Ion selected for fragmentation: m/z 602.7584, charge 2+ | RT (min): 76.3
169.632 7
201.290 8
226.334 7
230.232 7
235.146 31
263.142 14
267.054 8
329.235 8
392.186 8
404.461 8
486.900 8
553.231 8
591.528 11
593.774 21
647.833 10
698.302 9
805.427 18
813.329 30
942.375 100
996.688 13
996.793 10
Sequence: VYEDWDCFK
Confidence: moderate
What each peak is:
169.632 7 ?
201.290 8 ?
226.334 7 ?
230.232 7 ?
235.146 31 a2
263.142 14 b2
267.054 8 ?
329.235 8 ?
392.186 8 b3
404.461 8 ?
486.900 8 ?
553.231 8 y8 2+
591.528 11 ?
593.774 21 ?
647.833 10 ?
698.302 9 y5
805.427 18 ?
813.329 30 y6
942.375 100 y7
996.688 13 ?
996.793 10 ?

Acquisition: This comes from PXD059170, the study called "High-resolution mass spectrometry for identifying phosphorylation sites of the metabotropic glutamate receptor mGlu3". organism=Homo sapiens. The study determined cryo-EM structures of the metabotropic glutamate receptor mGlu3 bound to beta-arrestin 1 and used mass spectrometry to confirm the receptor phosphorylation sites introduced by GRK2. A single purified mGlu3-beta-arrestin1-scFv30 complex from co-transfected HEK293F cells was digested, phosphopeptide-enriched and analysed. Experimental condition: strain: HEK293F; material: purified mGlu3-beta-arrestin1-scFv30 protein complex; genotype: co-expression of FLAG-mGlu3, beta-arrestin1-scFv30 and GRK2; medium: SMM293-TII expression medium; time: 48 h post-transfection; extract: Fe-NTA phosphopeptide enrichment of tryptic digest. The proteins had been digested by trypsin. Fragmentation by CID; spectra measured on Orbitrap Fusion.